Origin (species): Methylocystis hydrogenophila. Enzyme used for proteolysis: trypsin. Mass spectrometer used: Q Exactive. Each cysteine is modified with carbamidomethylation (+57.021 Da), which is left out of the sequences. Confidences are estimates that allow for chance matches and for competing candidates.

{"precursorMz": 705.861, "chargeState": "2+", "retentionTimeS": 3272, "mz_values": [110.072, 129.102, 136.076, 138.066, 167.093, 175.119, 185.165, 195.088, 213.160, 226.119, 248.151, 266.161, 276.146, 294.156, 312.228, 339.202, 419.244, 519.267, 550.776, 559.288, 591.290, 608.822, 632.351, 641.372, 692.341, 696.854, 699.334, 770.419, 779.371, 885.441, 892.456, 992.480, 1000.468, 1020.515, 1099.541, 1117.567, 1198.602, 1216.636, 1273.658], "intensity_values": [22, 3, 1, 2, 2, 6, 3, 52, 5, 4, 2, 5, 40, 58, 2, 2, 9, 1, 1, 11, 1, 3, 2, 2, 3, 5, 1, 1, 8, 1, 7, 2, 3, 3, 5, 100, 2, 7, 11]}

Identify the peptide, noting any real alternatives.
HGVPQLSTGDMLR [firm]

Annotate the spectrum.
imm H 110.07, a2 167.09, y1 175.12, b2 195.09, internal-PQ 226.12, a3 266.16, b3-H2O 276.15, b3 294.16, internal-PQL 339.20, y3 419.24, b5 519.27, y10-NH3++ 550.78, y10++ 559.29, y5 591.29, y11++ 608.82, b6 632.35, y6 692.34, parent-H2O++ 696.85, y7 779.37, y8 892.46, b10 992.48, y9 1020.52, y10 1117.57, y11 1216.64, y12 1273.66